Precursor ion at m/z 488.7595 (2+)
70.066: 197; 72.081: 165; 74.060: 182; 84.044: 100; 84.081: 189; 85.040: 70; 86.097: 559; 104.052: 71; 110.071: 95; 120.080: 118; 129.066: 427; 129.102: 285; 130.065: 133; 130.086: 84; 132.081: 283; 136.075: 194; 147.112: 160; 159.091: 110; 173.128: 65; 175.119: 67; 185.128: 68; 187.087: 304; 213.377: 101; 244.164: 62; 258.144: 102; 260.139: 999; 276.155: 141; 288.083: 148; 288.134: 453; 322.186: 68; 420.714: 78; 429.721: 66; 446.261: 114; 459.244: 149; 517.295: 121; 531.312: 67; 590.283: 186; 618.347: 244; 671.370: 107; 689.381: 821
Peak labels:
* 147.11 = y1+ +K
* 276.16 = y2+ +E
* 446.26 = y4+ +GL
* 517.30 = y5+ +A
* 618.35 = y6+ +T
* 689.38 = y7+ +A
* 288.13 = b2+ +TW
* 129.10 = y1-H2O+
* 130.09 = y1-NH3+
* 258.14 = y2-H2O+
* 671.37 = y7-H2O+
* 429.72 = y8-NH3++
* 74.06 = a1+
* 260.14 = a2+
* 129.07 = int(AG)
* 84.04 = imm. E-H2O
* 84.08 = imm. K-NH3
* 86.10 = imm. L/I
* 159.09 = imm. W
Suggested sequence: TWATAGLEK (99%)
Modifications: none
Chemical formula: C44H69N11O14
Monoisotopic mass: 975.5025 Da
Bond coverage: 6 of 8
Order taken from the database: T1-W2, G6-L7

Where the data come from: The sample derives from Maribacter sp. MAR_2009_72. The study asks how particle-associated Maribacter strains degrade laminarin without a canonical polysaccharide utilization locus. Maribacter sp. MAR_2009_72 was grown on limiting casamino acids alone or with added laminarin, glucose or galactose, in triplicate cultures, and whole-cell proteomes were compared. Experimental condition: strain: MAR_2009_72 (DSM 29384); material: cells; medium: HaHa_100V with 0.3 g/L casamino acids; treatment: galactose; dose: 2 g/L; time: harvest at OD600 0.25. Digest: trypsin. Fragmentation: HCD; instrument: Q Exactive HF.